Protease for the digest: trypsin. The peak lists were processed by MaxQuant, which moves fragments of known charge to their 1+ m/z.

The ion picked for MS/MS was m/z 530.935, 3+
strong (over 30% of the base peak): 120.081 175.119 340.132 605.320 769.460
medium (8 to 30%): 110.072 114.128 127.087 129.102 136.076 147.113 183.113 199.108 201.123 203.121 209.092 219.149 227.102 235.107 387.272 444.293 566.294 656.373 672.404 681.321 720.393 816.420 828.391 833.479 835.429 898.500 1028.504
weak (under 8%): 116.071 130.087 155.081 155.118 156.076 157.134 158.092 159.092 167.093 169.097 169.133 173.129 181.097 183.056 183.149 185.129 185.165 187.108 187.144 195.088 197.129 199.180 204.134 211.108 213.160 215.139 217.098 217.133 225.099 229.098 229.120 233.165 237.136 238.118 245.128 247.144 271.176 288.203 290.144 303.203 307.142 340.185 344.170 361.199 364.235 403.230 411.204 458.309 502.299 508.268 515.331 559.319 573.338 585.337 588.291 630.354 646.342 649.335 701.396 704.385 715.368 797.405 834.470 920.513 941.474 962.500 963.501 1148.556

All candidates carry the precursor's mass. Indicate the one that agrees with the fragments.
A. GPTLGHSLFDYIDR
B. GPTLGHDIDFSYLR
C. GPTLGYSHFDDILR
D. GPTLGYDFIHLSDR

GPTLGHSLFDYIDR, option A. b and y ions matched in the spectrum: 9 for A, 4 for B, 3 for C and 3 for D.

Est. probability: 99%
Explained peaks: 110.072 is immonium H, 120.081 is immonium F, 127.087 is a2, 136.076 is immonium Y, 155.081 is b2, 158.092 is y1-17, 175.119 is y1, 238.118 is b3-18, 290.144 is y2, 403.230 is y3, 566.294 is y4, 681.321 is y5, 828.391 is y6, 941.474 is y7, 1028.504 is y8